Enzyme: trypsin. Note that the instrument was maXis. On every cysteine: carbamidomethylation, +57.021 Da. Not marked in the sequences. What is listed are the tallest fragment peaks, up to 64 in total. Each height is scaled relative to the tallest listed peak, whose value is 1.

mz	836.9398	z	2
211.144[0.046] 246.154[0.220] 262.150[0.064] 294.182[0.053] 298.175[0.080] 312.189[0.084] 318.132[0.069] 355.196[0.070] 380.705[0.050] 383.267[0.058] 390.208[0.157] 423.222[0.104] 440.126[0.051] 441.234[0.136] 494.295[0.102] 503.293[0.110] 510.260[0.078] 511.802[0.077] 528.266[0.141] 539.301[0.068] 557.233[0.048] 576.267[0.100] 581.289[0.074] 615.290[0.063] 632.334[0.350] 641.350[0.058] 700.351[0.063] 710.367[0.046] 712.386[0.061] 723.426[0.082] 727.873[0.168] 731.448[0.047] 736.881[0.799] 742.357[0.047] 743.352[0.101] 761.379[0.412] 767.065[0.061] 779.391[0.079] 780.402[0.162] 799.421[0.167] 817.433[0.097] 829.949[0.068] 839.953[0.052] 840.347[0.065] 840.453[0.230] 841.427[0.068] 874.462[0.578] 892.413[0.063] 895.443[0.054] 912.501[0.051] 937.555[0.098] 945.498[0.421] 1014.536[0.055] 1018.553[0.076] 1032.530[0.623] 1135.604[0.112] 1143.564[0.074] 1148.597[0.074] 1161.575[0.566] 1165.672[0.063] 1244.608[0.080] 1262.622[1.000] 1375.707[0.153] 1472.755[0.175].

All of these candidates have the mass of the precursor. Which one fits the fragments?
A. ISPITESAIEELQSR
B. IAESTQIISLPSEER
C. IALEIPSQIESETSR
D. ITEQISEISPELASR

The peptide is ISPITESAIEELQSR (A). The b and y ion matches total 19 for A, 1 for B, 2 for C and 2 for D.

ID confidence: firm, 99%
Ions assigned:
y(11): 1262.622
y(13)^2: 736.881
y(9): 1032.530
y(7): 874.462
y(10): 1161.575
y(8): 945.498
y(6): 761.379
y(5): 632.334
y(13): 1472.755
y(13)-H2O^2: 727.873
b(8): 799.421
y(14)^2: 780.402
y(3): 390.208
y(12): 1375.707
internal PITES: 528.266
internal PITE: 441.234
y(4): 503.293
b(5)-H2O: 494.295
internal PIT: 312.189
b(3): 298.175
y(11)-H2O: 1244.608
y(10)-H2O: 1143.564
y(10)^2: 581.289
internal TES: 318.132
y(2): 262.150
b(6): 641.350
internal PIT-H2O: 294.182
b(9): 912.501
internal PI: 211.144
b(7)-H2O: 710.367